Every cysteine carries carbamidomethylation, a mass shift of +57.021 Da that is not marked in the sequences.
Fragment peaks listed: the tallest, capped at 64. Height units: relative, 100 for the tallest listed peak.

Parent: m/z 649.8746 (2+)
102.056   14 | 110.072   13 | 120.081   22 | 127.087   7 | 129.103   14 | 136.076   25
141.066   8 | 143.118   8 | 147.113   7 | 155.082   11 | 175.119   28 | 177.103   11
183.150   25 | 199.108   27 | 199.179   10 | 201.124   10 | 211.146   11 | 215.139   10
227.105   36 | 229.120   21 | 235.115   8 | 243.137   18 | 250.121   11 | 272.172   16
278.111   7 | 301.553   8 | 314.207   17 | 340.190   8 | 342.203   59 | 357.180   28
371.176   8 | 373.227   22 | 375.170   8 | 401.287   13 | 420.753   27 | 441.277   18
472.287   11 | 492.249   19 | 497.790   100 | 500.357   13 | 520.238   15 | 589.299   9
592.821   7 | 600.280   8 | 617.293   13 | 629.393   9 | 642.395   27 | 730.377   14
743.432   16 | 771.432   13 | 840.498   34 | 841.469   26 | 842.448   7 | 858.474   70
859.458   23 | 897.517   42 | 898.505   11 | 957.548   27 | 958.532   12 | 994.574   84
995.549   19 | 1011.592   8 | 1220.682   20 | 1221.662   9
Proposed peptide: [Formyl]-TVLVSEGIVTPR
Probability correct: 85%
Not ruled out: anything else [15%]
Modifications: formylation on the N-terminus; Theoretical neutral mass: 1297.7242 Da; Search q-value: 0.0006; Protein: Low-density lipoprotein receptor-related protein 2 (LRP2, P98164); Taxon: Homo sapiens; Precursor neutral mass: 1297.735 Da; Order not shown by the fragments: T1-V2, G7-I8
Marked peaks: 102.056 a1+; 175.119 y1+; 201.124 a2+; 229.120 b2+; 272.172 y2+; 314.207 a3+; 342.203 b3+; 373.227 y3+; 441.277 b4+; 472.287 y4+; 642.395 y6+; 771.432 y7+; 858.474 y8+; 957.548 y9+

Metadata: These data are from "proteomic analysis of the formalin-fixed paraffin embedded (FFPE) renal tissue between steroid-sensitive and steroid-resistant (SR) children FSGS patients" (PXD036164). organism=Homo sapiens. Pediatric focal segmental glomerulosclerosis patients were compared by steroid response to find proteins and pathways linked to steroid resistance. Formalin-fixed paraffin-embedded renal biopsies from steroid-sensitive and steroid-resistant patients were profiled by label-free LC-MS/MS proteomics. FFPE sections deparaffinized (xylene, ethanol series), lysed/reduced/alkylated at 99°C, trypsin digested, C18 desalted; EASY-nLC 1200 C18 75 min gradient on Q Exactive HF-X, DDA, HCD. enzyme=trypsin. For these spectra the fragmentation method was HCD.